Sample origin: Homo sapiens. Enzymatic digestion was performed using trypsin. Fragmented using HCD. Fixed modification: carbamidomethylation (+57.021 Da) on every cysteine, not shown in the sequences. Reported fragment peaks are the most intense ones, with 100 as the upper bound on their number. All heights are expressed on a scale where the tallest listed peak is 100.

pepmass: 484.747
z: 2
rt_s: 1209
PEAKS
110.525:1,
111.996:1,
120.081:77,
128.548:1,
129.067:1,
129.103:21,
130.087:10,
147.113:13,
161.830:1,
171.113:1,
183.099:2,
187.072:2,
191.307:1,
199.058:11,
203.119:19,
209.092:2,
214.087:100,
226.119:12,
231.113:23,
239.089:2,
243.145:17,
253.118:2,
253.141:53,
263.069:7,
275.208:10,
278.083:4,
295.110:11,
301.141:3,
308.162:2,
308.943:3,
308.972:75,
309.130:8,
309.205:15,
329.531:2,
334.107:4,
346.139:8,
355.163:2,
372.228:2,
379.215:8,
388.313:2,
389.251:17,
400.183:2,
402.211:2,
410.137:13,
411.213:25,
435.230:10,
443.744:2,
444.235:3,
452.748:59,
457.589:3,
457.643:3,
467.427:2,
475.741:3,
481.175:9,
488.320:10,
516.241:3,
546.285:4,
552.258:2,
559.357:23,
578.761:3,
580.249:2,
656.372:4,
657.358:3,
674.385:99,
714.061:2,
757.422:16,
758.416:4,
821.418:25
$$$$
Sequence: FM[Oxidation]DAVNKK
Est. probability: 99%
Mods: oxidation on M2; Cleavages seen: 7 of 7; Organism: Homo sapiens; Observed mass: 967.479 Da; Order taken from the database: none
Interpreted peaks: 147.113 -> y1, 275.208 -> y2, 389.251 -> y3, 488.320 -> y4, 559.357 -> y5, 674.385 -> y6, 821.418 -> y7, 411.213 -> y7^2, 295.110 -> b2, 410.137 -> b3, 481.175 -> b4, 580.249 -> b5, 129.103 -> y1-18, 130.087 -> y1-17, 372.228 -> y3-17, 656.372 -> y6-18, 657.358 -> y6-17, 757.422 -> y7-64, 379.215 -> y7-64^2, 402.211 -> y7-18^2, 231.113 -> b2-64, 346.139 -> b3-64, 452.748 -> parent-64^2, 475.741 -> parent-18^2, 334.107 -> internal M[Oxidation]DA, 400.183 -> internal DAVN, 120.081 -> imm. F